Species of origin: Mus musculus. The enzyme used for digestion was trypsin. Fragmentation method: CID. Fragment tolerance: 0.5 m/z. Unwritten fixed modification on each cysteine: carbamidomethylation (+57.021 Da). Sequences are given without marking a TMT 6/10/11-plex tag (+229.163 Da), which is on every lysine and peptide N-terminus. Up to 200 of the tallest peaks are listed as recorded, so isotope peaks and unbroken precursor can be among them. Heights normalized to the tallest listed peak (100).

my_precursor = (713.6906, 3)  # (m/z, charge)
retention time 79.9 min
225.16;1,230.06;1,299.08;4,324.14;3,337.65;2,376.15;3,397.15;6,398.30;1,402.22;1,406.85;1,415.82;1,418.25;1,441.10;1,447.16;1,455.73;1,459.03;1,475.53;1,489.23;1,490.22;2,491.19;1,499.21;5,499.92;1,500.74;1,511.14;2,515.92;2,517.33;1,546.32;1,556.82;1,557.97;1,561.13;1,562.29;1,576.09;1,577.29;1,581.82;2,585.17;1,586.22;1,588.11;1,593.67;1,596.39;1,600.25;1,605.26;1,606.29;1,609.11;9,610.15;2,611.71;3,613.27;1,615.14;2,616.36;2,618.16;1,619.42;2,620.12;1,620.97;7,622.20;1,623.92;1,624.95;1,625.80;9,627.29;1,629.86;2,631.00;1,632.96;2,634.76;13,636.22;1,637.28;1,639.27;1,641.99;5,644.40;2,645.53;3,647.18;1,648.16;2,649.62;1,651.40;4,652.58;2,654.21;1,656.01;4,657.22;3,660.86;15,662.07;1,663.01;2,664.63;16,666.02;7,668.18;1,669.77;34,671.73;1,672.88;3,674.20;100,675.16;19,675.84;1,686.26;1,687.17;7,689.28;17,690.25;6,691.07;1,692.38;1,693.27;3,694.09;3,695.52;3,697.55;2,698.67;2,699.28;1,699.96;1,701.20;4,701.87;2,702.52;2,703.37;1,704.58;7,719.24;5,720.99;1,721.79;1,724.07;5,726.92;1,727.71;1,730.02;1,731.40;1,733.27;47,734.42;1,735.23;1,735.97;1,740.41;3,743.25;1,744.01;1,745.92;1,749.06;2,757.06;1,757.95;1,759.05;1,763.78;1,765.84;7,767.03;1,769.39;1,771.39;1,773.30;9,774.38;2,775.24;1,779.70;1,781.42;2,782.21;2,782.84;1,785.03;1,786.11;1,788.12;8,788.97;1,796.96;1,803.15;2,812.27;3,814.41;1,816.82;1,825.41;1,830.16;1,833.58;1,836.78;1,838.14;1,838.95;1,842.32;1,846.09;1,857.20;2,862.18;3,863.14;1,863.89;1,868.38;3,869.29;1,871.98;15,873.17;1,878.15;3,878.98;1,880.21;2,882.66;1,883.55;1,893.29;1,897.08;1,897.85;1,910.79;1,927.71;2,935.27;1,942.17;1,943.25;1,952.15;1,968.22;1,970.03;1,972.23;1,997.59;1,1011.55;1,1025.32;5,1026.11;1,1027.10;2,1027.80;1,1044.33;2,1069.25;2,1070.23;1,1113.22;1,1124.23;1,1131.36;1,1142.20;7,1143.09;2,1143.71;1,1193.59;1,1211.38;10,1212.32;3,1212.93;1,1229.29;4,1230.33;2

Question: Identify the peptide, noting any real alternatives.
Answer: S[Phospho]PDASIFDSHVPSNK (0.99)

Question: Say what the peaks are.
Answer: y1 at 376.15; b1 at 397.15; b1 13C at 398.30; y7++ at 499.21; b3 at 609.11; b3 13C at 610.15; b10-H3PO4++ at 634.76; y4 at 674.20; y4 13C at 675.16; b11++ at 733.27; y12++ at 765.84; y5 at 773.30; y5 13C at 774.38; y14++ at 871.98; b6 at 880.21; b8-H3PO4 at 1044.33; b9-H2O at 1211.38; b9-H2O 13C at 1212.32; b9 at 1229.29; b9 13C at 1230.33

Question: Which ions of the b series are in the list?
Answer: b1, b3, b6, b9 and b11.

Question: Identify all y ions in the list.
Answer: y1, y4, y5, y7, y12 and y14.

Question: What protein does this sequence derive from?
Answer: Zinc finger CCCH domain-containing protein 14 (Zc3h14, Q8BJ05), residues 85 to 99.

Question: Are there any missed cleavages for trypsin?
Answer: Count: 0.